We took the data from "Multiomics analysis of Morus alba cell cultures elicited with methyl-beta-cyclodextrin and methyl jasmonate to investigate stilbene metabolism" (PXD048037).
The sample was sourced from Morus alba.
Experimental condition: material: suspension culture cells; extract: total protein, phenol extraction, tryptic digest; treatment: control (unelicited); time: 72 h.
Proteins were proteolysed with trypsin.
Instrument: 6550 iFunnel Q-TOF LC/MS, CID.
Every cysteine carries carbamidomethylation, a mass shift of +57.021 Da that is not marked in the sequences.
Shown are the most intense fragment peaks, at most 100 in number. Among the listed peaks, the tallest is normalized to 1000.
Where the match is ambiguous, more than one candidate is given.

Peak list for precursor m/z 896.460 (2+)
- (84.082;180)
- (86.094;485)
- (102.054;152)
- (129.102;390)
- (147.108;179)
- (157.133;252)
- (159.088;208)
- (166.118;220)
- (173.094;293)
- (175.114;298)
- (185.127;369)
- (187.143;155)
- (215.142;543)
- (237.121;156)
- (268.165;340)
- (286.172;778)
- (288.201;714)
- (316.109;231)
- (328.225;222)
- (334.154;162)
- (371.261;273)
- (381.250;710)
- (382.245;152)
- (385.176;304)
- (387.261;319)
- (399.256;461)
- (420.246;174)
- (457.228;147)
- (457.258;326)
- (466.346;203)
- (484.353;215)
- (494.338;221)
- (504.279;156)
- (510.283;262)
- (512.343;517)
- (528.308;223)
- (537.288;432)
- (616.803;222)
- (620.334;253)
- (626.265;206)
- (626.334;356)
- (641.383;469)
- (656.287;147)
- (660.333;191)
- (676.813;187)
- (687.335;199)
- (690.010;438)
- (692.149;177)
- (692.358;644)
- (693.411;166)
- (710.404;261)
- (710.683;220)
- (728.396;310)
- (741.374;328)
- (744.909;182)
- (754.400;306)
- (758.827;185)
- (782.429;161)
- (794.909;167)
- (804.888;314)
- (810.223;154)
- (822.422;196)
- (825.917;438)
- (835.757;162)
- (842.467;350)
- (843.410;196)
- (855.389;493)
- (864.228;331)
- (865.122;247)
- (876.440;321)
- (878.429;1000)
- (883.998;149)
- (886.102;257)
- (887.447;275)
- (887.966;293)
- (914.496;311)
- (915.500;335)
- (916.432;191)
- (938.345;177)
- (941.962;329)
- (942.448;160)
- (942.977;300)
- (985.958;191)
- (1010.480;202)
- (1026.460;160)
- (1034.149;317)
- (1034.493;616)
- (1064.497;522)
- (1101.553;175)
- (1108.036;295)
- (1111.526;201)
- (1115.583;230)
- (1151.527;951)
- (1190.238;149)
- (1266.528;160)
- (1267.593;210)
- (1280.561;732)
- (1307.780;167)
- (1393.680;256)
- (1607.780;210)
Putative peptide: ALTLIESWGESTSELR
Reliability: 0.99
Chemical formula: C78H126N20O28
Calculated monoisotopic mass: 1790.9050 Da
Intensity explained: 37%
Bonds covered: 10 of 15
Neutral mass: 1790.905 Da
Order taken from the database: A1-L2, G9-E10, S11-T12, S13-E14, L15-R16
Peak annotations:
mz,ion
86.09,imm. L/I
102.05,imm. E
157.13,a2
185.13,b2
268.17,b3-H2O
286.17,b3
288.20,y2
371.26,a4
381.25,b4-H2O
399.26,b4
494.34,b5-H2O
504.28,y4
512.34,b5
641.38,b6
692.36,y6
710.40,b7-H2O
878.43,y8
887.45,parent-H2O 2+
914.50,b8
915.50,b8 iso1
1064.50,y9
1151.53,y10
1280.56,y11
1607.78,y14